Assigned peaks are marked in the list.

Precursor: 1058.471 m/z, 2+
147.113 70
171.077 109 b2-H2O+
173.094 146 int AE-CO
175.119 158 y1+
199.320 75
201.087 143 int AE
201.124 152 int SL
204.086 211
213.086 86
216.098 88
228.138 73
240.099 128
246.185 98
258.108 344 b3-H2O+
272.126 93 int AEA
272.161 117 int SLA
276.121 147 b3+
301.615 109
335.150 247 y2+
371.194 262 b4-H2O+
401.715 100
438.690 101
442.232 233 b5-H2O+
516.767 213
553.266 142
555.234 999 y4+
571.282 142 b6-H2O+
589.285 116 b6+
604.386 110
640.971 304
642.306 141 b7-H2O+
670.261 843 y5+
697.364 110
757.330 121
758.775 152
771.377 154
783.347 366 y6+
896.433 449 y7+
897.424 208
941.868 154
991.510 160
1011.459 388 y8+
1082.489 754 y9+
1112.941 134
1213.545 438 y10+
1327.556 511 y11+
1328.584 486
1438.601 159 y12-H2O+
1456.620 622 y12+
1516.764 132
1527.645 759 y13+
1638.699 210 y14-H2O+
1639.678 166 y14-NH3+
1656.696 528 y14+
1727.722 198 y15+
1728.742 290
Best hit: TSSLAEAENMADLIDGYC[Carbamidomethyl]R
Confidence in the match: secure, 99%
Modified residues: carbamidomethylation on C18
Calculated mass: 2114.9249 Da
Matched intensity: 71%
Residues the ladder does not order: T1-S3, G16-Y17

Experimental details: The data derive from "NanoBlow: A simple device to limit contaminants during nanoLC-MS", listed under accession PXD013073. The sample was prepared from Mus musculus. Proteins were cut into peptides with trypsin. Instrument: Q Exactive, HCD.